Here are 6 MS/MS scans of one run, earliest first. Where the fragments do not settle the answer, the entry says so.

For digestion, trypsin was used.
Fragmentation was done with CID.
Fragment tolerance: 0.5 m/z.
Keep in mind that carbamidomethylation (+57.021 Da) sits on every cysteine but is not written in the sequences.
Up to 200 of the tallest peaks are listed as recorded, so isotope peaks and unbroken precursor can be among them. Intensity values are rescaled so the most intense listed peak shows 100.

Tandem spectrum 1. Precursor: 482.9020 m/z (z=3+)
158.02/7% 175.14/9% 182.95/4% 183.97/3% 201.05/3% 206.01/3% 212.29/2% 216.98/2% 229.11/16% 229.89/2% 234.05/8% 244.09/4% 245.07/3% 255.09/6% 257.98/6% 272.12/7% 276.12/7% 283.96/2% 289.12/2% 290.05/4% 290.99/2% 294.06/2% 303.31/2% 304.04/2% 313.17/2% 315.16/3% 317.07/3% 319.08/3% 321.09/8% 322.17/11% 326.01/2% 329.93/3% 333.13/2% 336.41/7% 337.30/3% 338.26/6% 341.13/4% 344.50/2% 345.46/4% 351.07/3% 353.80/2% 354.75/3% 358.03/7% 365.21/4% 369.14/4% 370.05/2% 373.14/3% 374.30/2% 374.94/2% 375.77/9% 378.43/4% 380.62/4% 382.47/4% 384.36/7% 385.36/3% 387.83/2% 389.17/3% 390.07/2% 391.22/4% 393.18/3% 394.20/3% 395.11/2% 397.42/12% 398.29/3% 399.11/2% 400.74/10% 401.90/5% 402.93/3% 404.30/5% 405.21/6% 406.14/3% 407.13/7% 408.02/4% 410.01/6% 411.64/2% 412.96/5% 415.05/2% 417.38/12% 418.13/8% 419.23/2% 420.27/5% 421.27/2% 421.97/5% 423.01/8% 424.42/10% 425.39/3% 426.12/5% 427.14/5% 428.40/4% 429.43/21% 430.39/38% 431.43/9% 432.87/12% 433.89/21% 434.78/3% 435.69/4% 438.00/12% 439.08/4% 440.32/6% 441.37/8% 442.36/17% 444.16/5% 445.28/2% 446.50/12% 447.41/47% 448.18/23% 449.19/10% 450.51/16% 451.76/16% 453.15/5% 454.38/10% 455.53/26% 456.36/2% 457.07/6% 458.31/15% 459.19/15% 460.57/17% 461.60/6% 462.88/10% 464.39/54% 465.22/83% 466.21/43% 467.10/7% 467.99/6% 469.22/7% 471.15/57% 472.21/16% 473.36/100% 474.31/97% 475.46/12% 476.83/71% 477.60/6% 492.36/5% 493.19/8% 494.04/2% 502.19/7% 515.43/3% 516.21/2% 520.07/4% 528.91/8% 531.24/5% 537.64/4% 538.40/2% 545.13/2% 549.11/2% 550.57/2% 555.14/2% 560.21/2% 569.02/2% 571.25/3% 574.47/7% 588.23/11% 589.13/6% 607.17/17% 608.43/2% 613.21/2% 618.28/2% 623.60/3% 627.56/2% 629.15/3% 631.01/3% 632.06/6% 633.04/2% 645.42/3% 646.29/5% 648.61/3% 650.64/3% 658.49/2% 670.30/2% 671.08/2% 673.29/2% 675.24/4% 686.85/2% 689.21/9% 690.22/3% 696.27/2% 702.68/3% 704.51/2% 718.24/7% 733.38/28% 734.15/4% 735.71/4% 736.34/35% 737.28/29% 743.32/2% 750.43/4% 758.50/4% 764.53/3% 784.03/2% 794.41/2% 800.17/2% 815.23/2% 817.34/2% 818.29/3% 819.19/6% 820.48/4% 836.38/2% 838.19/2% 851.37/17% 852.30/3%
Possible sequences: unidentified

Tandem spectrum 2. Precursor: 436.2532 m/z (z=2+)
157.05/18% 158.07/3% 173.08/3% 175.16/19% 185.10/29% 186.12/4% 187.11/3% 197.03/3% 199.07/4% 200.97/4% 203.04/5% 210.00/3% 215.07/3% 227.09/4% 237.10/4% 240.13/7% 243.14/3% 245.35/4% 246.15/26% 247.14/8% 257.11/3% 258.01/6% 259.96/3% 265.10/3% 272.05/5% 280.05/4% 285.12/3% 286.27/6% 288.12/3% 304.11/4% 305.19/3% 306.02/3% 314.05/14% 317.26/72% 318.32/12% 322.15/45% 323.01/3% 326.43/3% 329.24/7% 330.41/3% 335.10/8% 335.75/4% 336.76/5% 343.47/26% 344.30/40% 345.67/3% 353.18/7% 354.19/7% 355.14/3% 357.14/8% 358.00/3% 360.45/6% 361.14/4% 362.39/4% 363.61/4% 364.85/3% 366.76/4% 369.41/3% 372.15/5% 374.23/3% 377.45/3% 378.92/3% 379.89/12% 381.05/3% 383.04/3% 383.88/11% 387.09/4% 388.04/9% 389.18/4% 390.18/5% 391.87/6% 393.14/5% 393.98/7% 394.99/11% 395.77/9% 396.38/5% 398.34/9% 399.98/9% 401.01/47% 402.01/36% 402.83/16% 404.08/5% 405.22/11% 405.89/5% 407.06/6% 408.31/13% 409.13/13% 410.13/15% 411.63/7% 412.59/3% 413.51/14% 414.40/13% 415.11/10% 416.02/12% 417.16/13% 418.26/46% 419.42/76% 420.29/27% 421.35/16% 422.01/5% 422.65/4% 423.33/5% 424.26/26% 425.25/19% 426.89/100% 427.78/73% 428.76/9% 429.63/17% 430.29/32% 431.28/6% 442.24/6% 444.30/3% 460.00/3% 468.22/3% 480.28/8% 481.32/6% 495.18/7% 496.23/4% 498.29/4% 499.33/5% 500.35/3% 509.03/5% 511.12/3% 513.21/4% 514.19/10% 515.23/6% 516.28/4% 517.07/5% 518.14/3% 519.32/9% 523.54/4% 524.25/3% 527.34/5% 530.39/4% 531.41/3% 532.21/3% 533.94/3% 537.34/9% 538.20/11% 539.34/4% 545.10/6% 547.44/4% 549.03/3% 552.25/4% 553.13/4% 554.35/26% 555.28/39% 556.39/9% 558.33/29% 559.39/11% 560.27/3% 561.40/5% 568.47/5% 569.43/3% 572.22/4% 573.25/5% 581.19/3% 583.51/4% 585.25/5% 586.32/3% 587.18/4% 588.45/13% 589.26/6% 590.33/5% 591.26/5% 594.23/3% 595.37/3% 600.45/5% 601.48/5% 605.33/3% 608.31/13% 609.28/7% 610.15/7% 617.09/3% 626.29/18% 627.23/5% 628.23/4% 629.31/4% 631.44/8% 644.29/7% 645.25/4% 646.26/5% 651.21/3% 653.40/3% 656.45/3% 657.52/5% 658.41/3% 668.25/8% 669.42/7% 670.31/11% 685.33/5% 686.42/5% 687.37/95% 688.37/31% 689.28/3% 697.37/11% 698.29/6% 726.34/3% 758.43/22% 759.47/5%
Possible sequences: {"LAEQLAAR": "95%"}
Theoretical neutral mass: 870.4923 Da; Backbone bonds with an ion: 7 of 7; Stretches of unproven order: none
Matched peaks:
- 157.05: y1-H2O or a2
- 175.16: y1
- 185.10: b2
- 246.15: y2
- 314.05: b3
- 317.26: y3
- 344.30: y6++
- 379.89: y7++
- 424.26: b4-H2O
- 426.89: precursor-H2O++
- 430.29: y4
- 431.28: y4 isotope
- 442.24: b4
- 537.34: b5-H2O
- 555.28: b5
- 556.39: b5 isotope
- 558.33: y5
- 559.39: y5 isotope
- 608.31: b6-H2O
- 626.29: b6
- 627.23: b6 isotope
- 670.31: y6-NH3
- 687.37: y6
- 688.37: y6 isotope
- 697.37: b7
- 698.29: b7 isotope
- 758.43: y7
- 759.47: y7 isotope

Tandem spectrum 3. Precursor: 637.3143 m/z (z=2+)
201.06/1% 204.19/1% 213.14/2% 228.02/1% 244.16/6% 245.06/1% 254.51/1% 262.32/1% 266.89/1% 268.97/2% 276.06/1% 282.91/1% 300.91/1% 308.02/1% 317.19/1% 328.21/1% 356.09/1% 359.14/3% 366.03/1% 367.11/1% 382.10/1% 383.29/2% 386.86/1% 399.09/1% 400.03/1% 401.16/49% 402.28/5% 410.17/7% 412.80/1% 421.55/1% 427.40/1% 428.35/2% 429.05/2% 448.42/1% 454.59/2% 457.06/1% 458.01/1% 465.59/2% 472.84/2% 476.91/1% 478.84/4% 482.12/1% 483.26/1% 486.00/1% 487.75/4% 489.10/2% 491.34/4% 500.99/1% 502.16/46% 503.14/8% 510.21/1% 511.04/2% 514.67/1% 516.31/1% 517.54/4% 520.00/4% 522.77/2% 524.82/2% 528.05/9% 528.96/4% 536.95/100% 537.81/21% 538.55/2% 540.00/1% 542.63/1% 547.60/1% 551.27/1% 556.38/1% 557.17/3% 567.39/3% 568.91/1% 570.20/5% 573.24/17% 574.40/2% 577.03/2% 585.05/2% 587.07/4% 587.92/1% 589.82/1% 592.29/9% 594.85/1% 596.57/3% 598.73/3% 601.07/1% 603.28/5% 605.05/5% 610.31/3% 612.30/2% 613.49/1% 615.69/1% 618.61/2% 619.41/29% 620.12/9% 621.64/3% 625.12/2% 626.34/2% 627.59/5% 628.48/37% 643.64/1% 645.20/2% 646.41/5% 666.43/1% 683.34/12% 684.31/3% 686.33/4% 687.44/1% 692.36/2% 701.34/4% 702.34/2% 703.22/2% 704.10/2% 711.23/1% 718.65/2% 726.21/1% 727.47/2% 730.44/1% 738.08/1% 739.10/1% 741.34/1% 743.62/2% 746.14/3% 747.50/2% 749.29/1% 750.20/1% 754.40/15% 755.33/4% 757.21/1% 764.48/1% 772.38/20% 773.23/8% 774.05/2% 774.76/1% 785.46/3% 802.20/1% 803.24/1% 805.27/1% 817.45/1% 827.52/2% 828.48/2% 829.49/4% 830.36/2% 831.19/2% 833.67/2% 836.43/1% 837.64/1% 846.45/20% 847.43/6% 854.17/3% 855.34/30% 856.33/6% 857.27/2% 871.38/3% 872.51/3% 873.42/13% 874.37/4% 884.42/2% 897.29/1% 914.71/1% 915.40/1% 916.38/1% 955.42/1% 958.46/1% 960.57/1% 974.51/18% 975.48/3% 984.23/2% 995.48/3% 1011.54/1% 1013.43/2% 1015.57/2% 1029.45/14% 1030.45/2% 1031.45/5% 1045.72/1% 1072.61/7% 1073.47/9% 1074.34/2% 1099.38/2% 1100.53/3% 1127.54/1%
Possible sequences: {"EAVQCLATPER": "95%"}
Theoretical neutral mass: 1272.6132 Da; Backbone bonds with an ion: 7 of 10; Stretches of unproven order: E1-A2, P9-R11
Matched peaks:
- 401.16: y3
- 402.28: y3 isotope
- 410.17: b4-H2O
- 502.16: y4
- 503.14: y4 isotope
- 570.20: b5-H2O
- 573.24: y5
- 574.40: y5 isotope
- 628.48: precursor-H2O++
- 683.34: b6-H2O
- 686.33: y6
- 687.44: y6 isotope
- 701.34: b6
- 702.34: b6 isotope
- 754.40: b7-H2O
- 772.38: b7
- 773.23: b7 isotope
- 846.45: y7
- 847.43: y7 isotope
- 855.34: b8-H2O
- 873.42: b8
- 874.37: b8 isotope
- 974.51: y8
- 975.48: y8 isotope
- 1073.47: y9
- 1074.34: y9 isotope

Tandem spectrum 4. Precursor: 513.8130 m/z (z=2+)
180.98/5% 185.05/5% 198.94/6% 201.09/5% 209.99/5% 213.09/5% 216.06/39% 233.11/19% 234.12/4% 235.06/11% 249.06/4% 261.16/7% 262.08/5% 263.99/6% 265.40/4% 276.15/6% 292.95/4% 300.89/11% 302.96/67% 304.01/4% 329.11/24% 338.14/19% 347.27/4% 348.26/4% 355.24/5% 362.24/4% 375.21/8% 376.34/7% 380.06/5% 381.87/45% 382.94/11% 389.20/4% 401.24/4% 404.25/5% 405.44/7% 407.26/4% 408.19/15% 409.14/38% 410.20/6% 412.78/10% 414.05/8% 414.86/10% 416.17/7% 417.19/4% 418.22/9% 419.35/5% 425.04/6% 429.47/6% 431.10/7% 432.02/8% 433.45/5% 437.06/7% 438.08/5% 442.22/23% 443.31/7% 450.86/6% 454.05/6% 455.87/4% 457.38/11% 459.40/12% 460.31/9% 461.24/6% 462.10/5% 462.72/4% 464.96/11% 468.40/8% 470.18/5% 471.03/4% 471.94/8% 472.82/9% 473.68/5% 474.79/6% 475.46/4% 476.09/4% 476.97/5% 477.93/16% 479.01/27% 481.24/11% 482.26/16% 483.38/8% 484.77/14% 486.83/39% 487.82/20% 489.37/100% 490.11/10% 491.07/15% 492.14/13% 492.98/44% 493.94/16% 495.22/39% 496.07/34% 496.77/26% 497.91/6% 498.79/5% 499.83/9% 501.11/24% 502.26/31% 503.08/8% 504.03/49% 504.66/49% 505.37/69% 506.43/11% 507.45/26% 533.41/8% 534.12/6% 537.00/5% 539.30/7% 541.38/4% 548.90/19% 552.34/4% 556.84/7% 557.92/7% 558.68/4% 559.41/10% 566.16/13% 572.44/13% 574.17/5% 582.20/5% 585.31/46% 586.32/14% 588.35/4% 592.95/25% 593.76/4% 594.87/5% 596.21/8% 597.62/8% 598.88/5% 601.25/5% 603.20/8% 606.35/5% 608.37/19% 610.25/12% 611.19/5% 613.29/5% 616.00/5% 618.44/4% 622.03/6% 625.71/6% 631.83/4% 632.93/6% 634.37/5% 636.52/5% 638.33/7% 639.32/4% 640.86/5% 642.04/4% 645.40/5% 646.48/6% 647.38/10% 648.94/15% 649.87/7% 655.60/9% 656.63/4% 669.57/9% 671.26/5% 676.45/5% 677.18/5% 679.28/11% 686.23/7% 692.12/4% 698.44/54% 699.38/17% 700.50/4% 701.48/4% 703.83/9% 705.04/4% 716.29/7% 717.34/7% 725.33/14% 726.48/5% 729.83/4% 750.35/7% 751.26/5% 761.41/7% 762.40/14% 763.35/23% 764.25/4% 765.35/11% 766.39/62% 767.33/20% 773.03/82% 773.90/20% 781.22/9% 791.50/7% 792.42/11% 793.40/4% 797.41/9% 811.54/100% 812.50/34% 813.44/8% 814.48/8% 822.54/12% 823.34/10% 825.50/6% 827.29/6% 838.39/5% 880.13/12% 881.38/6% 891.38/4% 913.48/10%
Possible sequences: {"SQIIPDIIK": "65%"}
Matched peaks:
- 216.06: b2
- 329.11: b3
- 442.22: b4
- 443.31: b4 isotope
- 504.66: precursor-H2O++
- 539.30: b5
- 585.31: y5
- 586.32: y5 isotope
- 698.44: y6
- 699.38: y6 isotope
- 750.35: b7-NH3
- 811.54: y7
- 812.50: y7 isotope

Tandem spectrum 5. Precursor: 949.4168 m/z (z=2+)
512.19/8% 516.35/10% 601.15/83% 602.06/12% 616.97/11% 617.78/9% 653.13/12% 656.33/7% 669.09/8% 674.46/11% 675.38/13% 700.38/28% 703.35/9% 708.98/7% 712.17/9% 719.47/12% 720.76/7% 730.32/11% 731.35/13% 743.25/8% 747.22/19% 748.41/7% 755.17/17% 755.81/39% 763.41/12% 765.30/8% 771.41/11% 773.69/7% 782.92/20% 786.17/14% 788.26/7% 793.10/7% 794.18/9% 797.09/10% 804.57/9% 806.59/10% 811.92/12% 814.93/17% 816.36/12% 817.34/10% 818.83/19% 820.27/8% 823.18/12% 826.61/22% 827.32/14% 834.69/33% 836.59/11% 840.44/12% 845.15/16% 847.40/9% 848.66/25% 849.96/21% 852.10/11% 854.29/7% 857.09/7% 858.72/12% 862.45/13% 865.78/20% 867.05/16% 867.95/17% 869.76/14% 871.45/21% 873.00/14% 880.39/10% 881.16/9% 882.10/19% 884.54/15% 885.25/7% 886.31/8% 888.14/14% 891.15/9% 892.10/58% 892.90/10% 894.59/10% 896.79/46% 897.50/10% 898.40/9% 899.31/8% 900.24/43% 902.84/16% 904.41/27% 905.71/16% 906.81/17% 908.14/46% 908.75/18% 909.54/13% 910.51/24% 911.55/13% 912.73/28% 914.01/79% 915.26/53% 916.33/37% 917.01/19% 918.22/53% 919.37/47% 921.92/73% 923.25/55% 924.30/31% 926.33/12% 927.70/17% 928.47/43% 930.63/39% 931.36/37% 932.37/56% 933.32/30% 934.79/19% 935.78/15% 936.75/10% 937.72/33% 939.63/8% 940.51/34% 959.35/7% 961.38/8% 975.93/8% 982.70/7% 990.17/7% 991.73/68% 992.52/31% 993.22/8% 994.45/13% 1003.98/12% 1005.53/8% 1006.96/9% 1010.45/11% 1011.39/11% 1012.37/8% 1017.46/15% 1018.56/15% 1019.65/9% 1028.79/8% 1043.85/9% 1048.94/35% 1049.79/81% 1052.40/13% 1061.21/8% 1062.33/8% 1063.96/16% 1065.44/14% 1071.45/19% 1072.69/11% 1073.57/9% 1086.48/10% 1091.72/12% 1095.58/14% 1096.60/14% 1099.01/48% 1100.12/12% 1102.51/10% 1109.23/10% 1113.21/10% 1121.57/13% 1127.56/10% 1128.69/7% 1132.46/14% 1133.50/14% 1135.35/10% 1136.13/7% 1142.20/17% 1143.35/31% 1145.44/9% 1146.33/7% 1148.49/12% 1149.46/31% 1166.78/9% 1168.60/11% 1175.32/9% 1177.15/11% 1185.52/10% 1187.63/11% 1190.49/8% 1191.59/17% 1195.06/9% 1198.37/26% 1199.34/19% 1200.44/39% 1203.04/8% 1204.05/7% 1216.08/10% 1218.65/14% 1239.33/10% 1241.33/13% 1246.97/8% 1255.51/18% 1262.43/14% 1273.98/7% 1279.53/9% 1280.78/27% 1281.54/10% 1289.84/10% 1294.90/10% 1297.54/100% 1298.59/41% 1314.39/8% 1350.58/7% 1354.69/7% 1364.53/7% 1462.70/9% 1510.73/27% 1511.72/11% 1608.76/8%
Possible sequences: {"DAGPEDAVADADAVPDVEAA": "25%"}
Matched peaks:
- 601.15: y6
- 602.06: y6 isotope
- 656.33: b7
- 700.38: y7
- 755.17: b8
- 771.41: y8
- 886.31: y9
- 940.51: precursor-H2O++
- 1127.56: b12
- 1128.69: b12 isotope
- 1143.35: y12
- 1198.37: b13
- 1199.34: b13 isotope
- 1279.53: b14-H2O
- 1297.54: b14
- 1298.59: b14 isotope
- 1608.76: b17

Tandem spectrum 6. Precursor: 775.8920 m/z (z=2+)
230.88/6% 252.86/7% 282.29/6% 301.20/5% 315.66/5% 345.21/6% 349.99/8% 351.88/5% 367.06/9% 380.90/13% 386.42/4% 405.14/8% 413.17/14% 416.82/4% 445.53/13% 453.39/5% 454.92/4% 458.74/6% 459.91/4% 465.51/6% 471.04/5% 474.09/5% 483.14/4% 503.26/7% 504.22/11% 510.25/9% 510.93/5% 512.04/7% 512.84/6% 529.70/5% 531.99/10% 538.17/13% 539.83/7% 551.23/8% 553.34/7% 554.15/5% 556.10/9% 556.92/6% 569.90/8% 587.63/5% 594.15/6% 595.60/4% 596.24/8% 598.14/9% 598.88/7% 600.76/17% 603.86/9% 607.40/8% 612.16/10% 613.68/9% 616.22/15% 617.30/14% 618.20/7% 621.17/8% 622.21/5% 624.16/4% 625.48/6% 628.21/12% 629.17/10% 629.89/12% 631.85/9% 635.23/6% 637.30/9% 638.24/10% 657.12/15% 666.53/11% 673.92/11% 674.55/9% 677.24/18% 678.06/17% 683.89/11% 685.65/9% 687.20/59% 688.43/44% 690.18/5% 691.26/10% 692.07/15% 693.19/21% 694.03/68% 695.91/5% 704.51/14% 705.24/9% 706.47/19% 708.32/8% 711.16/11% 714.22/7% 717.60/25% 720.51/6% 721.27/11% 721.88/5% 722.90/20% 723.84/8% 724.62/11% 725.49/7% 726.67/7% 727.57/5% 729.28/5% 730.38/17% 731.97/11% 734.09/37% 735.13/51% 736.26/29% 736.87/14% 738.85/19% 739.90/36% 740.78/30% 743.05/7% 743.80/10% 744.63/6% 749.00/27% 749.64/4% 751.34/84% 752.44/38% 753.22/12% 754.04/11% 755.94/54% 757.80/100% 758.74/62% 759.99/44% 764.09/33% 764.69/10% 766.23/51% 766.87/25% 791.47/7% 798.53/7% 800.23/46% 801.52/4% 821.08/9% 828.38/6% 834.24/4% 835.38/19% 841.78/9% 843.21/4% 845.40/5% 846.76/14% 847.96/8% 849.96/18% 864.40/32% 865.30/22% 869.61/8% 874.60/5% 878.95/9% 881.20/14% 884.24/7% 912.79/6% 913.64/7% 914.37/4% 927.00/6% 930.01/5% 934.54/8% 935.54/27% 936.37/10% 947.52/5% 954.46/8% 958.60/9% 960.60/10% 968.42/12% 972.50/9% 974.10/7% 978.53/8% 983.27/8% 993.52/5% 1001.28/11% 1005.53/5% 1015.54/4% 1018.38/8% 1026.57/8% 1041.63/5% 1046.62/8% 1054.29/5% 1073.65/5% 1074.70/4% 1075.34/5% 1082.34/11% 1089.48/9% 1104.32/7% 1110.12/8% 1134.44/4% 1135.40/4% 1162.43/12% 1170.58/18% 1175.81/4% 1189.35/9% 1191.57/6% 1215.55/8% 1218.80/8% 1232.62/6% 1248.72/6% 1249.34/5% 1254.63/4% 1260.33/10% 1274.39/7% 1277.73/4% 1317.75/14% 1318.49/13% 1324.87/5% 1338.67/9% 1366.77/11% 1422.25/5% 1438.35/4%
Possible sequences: {"(pyro)-QDEFIAILQEFSK": "35%"}
Matched peaks:
- 503.26: b4
- 510.25: y4
- 598.14: b5-H2O
- 616.22: b5
- 638.24: y5
- 687.20: b6
- 751.34: y6
- 752.44: y6 isotope
- 766.87: precursor-H2O++
- 800.23: b7
- 864.40: y7
- 865.30: y7 isotope
- 935.54: y8
- 936.37: y8 isotope
- 1170.58: b10